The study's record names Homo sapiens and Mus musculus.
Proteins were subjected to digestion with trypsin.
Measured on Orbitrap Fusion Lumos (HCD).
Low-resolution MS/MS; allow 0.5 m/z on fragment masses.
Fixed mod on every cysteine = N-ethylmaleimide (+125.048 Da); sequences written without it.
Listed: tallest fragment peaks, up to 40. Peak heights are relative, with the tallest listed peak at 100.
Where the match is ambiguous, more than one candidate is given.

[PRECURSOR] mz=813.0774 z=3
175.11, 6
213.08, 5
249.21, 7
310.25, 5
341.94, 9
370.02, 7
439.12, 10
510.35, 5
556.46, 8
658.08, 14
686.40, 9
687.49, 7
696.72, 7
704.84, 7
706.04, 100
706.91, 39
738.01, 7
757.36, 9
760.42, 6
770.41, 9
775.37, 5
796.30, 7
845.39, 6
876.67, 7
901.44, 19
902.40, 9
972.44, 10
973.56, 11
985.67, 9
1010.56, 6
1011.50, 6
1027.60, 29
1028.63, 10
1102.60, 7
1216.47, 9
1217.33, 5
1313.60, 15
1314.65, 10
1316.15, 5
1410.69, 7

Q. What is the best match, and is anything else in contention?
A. KQIWTLEQPPDEAGSAAVCLR
Confidence: almost certain

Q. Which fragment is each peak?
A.
m/z 175.11: y1
m/z 556.46: b4
m/z 686.40: y5
m/z 696.72: y13-H2O++
m/z 706.04: y13++
m/z 757.36: y6
m/z 770.41: b6
m/z 876.67: b16++
m/z 901.44: y8
m/z 902.40: y8 13C
m/z 972.44: y9
m/z 1010.56: b8-NH3
m/z 1027.60: b8
m/z 1028.63: b8 13C
m/z 1216.47: y11
m/z 1217.33: y11 13C
m/z 1313.60: y12
m/z 1314.65: y12 13C
m/z 1410.69: y13

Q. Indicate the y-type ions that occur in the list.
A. y1, y5, y6, y8, y9, y11, y12 and y13.

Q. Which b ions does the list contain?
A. b4, b6, b8 and b16.

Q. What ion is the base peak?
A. The signal at m/z 706.04 corresponds to y13++, namely the last 13 residues (PPDEAGSAAVCLR), charge 2+.